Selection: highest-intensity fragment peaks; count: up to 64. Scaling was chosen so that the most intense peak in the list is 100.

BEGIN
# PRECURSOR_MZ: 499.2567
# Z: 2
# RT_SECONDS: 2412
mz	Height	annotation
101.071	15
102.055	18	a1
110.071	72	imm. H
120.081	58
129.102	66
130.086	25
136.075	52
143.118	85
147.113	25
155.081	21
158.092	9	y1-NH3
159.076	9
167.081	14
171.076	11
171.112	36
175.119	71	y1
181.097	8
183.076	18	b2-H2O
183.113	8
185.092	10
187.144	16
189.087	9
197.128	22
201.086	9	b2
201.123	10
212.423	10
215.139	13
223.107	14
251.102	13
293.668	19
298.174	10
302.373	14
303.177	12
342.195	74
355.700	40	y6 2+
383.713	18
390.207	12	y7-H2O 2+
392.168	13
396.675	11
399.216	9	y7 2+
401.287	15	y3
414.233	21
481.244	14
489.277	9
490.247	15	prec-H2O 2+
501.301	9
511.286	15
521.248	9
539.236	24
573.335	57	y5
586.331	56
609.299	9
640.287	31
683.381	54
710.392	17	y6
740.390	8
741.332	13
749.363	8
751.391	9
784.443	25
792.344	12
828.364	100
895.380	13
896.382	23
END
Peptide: [+27.9949]-TASHGDLIR
Confidence in the match: favoured
Other candidates: T[+27.9949]ASHGDLIR (outside chance)

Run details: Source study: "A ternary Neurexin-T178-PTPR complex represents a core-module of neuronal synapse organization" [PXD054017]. The study's record names Mus musculus and Rattus norvegicus. Experimental condition: material: brain membrane fraction; treatment: none (input membranes); method: Q Exactive HF-X, HCD top25. The sample was digested using trypsin. The data were collected using HCD fragmentation.